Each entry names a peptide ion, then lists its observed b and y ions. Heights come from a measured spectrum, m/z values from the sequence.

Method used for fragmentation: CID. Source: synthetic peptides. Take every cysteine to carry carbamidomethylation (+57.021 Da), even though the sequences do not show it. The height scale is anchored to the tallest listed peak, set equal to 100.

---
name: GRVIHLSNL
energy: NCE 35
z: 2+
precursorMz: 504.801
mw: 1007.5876
peak_mz: [246.145,282.174,313.198,333.177,338.716,382.232,398.240,426.282,439.254,446.261,563.341,583.320,676.425,696.404,763.457]
i: [8,5,1,7,13,22,1,17,100,8,29,11,31,1,12]
annotation: ["y2","b5^2","b3","y3","b6^2","b7^2","y7^2","b4","b8^2","y4","b5","y5","b6","y6","b7"]

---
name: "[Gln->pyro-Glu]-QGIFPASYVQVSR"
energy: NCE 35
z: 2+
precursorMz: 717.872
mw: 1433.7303
peak_mz: [262.151,282.145,361.219,419.725,429.213,455.243,489.278,503.769,526.266,577.304,588.346,597.303,633.846,662.356,684.335,751.410,838.442,847.398,909.479,946.467,1006.532,1074.526,1173.594,1260.626]
i: [24,3,18,2,29,2,41,59,12,42,32,29,3,5,12,27,38,4,10,26,100,5,28,8]
annotation: ["y2","b3","y3","y7^2","b4","y8^2","y4","y9^2","b5","y10^2","y5","b6","y11^2","y12^2","b7","y6","y7","b8","y8","b9","y9","b10","b11","b12"]

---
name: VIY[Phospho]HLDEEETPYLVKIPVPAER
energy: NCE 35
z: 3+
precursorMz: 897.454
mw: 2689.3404
peak_mz: [391.232,455.279,456.189,472.251,475.705,504.814,571.320,593.248,604.747,642.887,655.271,668.373,691.414,703.797,706.332,741.938,781.457,785.329,806.459,821.359,841.871,870.980,909.552,935.501,950.402,955.453,993.015,1008.620,1011.995,1049.557,1079.444,1110.055,1118.086,1121.704,1208.487,1239.601,1309.535,1381.820,1569.651,1682.735,1781.803]
i: [1,4,4,6,1,1,1,5,1,1,2,100,10,3,8,6,38,9,5,12,5,7,20,8,5,2,18,11,25,7,7,2,13,3,8,5,7,2,4,4,5]
annotation: ["y7^2","y8^2","b3","y4","b7^2","y9^2","y5","b4","b9^2","y11^2","b10^2","y6","y12^2","b11^2","b5","y13^2","y7","b12^2","y14^2","b6","b13^2","y15^2","y8","y16^2","b7","b15^2","y17^2","y9","b16^2","y18^2","b8","b18^2","y19^2","y10","b9","y20^2","b10","y12","b12","b13","b14"]

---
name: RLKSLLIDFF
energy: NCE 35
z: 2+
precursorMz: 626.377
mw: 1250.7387
peak_mz: [270.192,313.155,356.247,398.287,412.789,428.182,470.303,485.319,491.784,541.266,543.837,548.326,598.404,711.488,824.572,939.599,982.561,1086.667]
i: [5,32,3,20,9,5,79,4,1,7,100,19,28,33,67,43,1,5]
annotation: ["b2","y2","b6^2","b3","b7^2","y3","b8^2","b4","y8^2","y4","b9^2","y9^2","b5","b6","b7","b8","y8","b9"]

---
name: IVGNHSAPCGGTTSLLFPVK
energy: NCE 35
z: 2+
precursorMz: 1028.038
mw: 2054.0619
peak_mz: [343.234,490.302,521.283,603.386,608.315,679.352,716.471,726.849,783.391,803.503,836.430,856.925,893.451,904.550,905.451,921.962,936.436,954.985,971.496,993.457,1005.598,1062.619,1119.641,1151.526,1279.672,1376.724,1447.761,1452.690,1534.793,1565.774,1671.852,1712.842]
i: [10,9,6,4,7,30,1,1,1,3,7,2,2,5,2,18,2,1,7,2,2,2,5,2,2,100,25,5,21,15,1,28]
annotation: ["y3","y4","b5","y5","b6","b7","y6","b15^2","b16^2","y7","y16^2","b17^2","y17^2","y8","b18^2","y18^2","b9","b19^2","y19^2","b10","y9","y10","y11","b12","y12","y13","y14","b15","y15","b16","y16","b17"]

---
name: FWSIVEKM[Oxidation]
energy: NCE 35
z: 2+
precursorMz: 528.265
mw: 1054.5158
peak_mz: [166.053,294.148,334.155,421.187,423.191,445.742,454.731,522.259,633.340,635.343,722.375,762.382,890.477,908.455]
i: [4,11,67,9,14,1,5,7,3,14,100,3,7,3]
annotation: ["y1","y2","b2","b3","y3","b7^2","y7^2","y4","b5","y5","y6","b6","b7","y7"]

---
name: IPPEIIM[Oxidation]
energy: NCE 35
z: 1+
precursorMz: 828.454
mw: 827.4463
peak_mz: [279.137,392.221,437.239,550.324,618.317,663.408,715.370]
i: [3,2,31,72,42,100,70]
annotation: ["y2","y3","b4","b5","y5","b6","y6"]

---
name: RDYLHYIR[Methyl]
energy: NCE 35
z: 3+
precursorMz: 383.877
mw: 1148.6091
peak_mz: [189.135,272.135,302.219,343.174,358.216,424.706,435.199,439.748,465.282,481.248,497.261,548.283,602.341,685.342]
i: [5,11,73,44,2,5,17,12,100,1,2,74,16,5]
annotation: ["y1","b2","y2","b5^2","y5^2","b6^2","b3","y6^2","y3","b7^2","y7^2","b4","y4","b5"]

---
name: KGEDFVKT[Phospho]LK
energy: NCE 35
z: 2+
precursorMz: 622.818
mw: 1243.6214
peak_mz: [260.197,315.166,334.691,338.669,408.225,430.193,441.211,465.738,493.223,530.260,549.765,558.770,569.306,577.262,668.374,676.330,804.425,815.443,930.470,985.439,1059.512,1098.523,1116.534]
i: [17,5,2,1,1,29,7,3,3,5,7,42,10,9,6,17,100,21,3,2,1,11,11]
annotation: ["y2","b3","y5^2","b6^2","y6^2","b4","y3","y7^2","b8^2","y8^2","b9^2","y9^2","y4","b5","y5","b6","b7","y6","y7","b8","y8","b9","y9"]

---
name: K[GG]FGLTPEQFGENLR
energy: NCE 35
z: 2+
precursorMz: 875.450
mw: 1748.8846
peak_mz: [390.214,402.246,432.222,447.235,496.743,531.289,560.319,588.310,661.367,680.846,735.378,754.381,863.437,887.462,992.480,1015.521,1089.532,1162.589,1190.580,1219.611,1303.664,1348.653,1360.686,1462.696,1507.754,1575.780]
i: [11,5,2,4,1,2,21,13,50,1,11,2,6,2,3,5,100,7,46,1,6,2,32,1,2,3]
annotation: ["b2","y3","y7^2","b3","y8^2","y4","b4","y5","b5","y12^2","y6","y13^2","y7","b7","y8","b8","y9","b9","y10","b10","y11","b11","y12","b12","y13","b13"]

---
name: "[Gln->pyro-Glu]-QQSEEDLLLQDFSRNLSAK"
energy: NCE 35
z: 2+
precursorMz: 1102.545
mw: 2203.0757
peak_mz: [327.130,418.266,456.173,519.272,532.309,583.302,585.215,639.844,688.410,696.386,700.242,752.928,775.442,810.441,813.326,836.894,874.963,893.916,922.510,926.410,939.484,950.458,983.000,993.974,1029.492,1037.537,1039.494,1047.029,1165.596,1167.553,1278.680,1282.580,1391.764,1429.648,1504.848,1516.680,1619.875,1672.781,1748.918,1786.824,1899.908,1986.940]
i: [2,2,12,1,8,5,15,6,9,8,67,78,15,12,48,5,16,3,87,100,9,12,10,8,9,62,15,8,62,4,82,4,37,2,8,2,9,11,2,6,14,8]
annotation: ["b3","y4","b4","y9^2","y5","y10^2","b5","y11^2","y6","y12^2","b6","y13^2","y7","y14^2","b7","b14^2","y15^2","b15^2","y8","b8","y16^2","b16^2","y17^2","b17^2","b18^2","y9","b9","y18^2","y10","b10","y11","b11","y12","b12","y13","b13","y14","b14","y15","b15","b16","b17"]